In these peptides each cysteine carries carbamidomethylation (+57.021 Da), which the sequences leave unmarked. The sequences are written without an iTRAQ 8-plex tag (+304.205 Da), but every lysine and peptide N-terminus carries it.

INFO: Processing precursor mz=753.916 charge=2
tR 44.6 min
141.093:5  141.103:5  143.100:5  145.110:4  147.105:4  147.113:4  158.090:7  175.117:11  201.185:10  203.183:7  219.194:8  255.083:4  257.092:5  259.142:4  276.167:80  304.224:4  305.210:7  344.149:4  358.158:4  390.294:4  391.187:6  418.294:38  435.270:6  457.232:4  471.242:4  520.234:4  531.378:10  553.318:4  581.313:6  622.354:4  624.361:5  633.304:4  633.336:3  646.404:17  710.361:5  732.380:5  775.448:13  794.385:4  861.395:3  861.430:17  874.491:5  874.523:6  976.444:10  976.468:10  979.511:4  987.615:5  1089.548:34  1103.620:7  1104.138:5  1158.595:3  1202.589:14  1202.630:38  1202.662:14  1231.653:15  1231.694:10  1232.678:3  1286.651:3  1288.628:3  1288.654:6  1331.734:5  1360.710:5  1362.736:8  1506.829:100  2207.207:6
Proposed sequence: LIDEVIEDTR
P(correct): 0.99
PTMs: only the fixed ones; Calculated monoisotopic mass: 1505.8244 Da; Share of listed intensity explained: 60%; Backbone bonds with an ion: 9 of 9; Order taken from the database: none
Peak identities: 175.117 y1, 276.167 y2, 391.187 y3, 520.234 y4, 732.380 y6, 861.430 y7, 976.468 y8, 1089.548 y9, 418.294 b1, 531.378 b2, 646.404 b3, 775.448 b4, 874.523 b5, 987.615 b6, 1231.653 b8, 158.090 y1-NH3, 259.142 y2-NH3, 390.294 a1, 1506.829 precursor, 358.158 internal IDE, 471.242 internal EVIE, 305.210 whole tag

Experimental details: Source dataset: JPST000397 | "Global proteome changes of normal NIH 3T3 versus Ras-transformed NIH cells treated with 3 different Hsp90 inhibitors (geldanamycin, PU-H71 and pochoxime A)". The sample comes from Mus musculus. Sample details: material: cultured fibroblast cells; time: 24 h treatment; medium: DMEM with 10% fetal bovine serum; mixed in run: normal NIH-3T3 and Ras-transformed NIH-3T3 cells treated with vehicle (DMSO), geldanamycin, PU-H71 or pochoxime A. The sample was digested using trypsin. The data come from TripleTOF 5600.